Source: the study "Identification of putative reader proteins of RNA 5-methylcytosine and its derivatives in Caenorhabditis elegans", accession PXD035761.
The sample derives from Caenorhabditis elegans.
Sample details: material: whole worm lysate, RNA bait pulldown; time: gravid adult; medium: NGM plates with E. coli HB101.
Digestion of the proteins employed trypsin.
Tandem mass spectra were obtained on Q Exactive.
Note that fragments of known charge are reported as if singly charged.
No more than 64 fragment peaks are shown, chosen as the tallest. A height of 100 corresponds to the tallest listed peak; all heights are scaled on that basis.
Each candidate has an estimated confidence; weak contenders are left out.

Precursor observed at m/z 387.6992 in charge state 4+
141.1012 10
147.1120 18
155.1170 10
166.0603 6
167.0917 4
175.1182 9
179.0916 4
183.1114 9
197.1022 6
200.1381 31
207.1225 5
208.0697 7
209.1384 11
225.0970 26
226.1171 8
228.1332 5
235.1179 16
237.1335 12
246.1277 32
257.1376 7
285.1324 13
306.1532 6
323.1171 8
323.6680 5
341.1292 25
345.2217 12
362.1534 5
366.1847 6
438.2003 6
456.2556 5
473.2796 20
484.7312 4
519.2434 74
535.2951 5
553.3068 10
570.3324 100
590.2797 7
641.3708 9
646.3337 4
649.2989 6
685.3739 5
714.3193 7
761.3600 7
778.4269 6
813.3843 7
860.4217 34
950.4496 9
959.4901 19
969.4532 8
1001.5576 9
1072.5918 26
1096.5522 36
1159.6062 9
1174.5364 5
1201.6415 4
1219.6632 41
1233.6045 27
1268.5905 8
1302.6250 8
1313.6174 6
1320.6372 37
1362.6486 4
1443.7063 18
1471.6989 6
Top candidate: NISHHVVDRPMDK [confident]
Modified residues: none; Molecular formula: C65H106N22O20S; Calculated monoisotopic mass: 1546.7674 Da; Precursor mass error: +0.2 ppm; Matched intensity: 27%; Backbone bonds with an ion: 8 of 12; Organism: Caenorhabditis elegans; Observed mass: 1546.768 Da; Order taken from the database: N1-I2, R9-D12
Peaks accounted for:
ion	m/z
y1	147.1120
y5	646.3337
y5++	323.6680
y6	761.3600
y7	860.4217
y8	959.4901
y9	1096.5522
y9+++	366.1847
y10	1233.6045
y11	1320.6372
b2	228.1332
b5+++	197.1022
y11-H2O	1302.6250
a2	200.1381
internal-SHH	362.1534